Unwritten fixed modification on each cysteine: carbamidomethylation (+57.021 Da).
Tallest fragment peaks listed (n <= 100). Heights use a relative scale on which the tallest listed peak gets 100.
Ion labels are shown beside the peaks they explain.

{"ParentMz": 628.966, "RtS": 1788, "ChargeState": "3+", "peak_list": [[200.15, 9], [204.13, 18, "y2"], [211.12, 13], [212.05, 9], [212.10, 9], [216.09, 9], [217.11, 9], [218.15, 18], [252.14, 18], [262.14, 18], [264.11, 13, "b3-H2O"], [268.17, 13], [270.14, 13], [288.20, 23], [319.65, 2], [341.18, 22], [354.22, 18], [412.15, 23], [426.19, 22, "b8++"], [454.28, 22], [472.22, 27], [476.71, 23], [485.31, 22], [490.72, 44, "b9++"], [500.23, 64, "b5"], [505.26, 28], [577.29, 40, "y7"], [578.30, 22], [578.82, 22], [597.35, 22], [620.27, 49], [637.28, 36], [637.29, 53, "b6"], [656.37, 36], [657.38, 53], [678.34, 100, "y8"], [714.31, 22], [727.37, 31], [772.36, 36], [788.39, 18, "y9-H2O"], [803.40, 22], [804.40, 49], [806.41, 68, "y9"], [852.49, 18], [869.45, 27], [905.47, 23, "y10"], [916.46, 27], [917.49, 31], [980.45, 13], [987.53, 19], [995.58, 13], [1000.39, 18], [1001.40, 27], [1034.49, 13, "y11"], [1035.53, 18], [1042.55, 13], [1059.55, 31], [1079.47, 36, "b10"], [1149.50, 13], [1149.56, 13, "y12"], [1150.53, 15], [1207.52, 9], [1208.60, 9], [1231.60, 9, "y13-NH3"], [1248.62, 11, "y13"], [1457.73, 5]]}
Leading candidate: HGSAFHVDEVQTGGGTTGK, probability 0.99
Modifications: none
Matched intensity: 34%
Precursor neutral mass: 1883.876 Da
Order taken from the database: H1-F5, G13-T17, G18-K19

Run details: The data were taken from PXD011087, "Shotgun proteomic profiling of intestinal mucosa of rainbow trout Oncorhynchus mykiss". Source species: Oncorhynchus mykiss. Recorded for this sample: material: posterior intestinal mucosa; treatment: mock exposure (sterile tryptic soya broth); time: 3 days post exposure; extract: FASP tryptic digest. The sample was digested using trypsin. MS used: TripleTOF 5600.